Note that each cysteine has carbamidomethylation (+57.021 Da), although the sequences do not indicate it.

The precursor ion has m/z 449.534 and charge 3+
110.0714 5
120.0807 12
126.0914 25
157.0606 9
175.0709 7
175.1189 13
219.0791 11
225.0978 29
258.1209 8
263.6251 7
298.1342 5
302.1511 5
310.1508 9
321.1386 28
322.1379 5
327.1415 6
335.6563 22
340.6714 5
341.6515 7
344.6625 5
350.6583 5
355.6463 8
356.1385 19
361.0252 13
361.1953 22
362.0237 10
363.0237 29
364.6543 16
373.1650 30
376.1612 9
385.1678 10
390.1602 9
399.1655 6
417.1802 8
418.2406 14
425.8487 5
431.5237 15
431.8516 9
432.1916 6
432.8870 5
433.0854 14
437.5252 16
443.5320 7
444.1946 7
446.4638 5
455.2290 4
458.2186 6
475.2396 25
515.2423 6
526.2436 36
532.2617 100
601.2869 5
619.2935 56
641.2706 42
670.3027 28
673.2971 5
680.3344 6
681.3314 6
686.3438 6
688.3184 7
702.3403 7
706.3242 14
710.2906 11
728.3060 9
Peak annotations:
110.0714,imm. H
157.0606,internal SS-18
175.0709,internal SS
175.1189,y1
258.1209,y4-17^2+
263.6251,b4^2+
310.1508,y5^2+
321.1386,b5^2+
344.6625,y6-18^2+
355.6463,b6-18^2+
356.1385,b6-17^2+
361.1953,y2
364.6543,b6^2+
399.1655,b7-18^2+
443.5320,p-18^3+
458.2186,y3-17
475.2396,y3
526.2436,b4
532.2617,y4
601.2869,y5-18
619.2935,y5
641.2706,b5
688.3184,y6-18
706.3242,y6
710.2906,b6-18
728.3060,b6
Sequence: [Acetyl]-SHMKDSSGNWR [moderate] / SHMK[Acetyl]DSSGNWR [very weak]
Localization is not certain.
Protein's organism: Homo sapiens
Neutral mass: 1345.580 Da

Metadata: Organism of origin: Homo sapiens. Proteins were subjected to digestion with trypsin. Ions fragmented via HCD.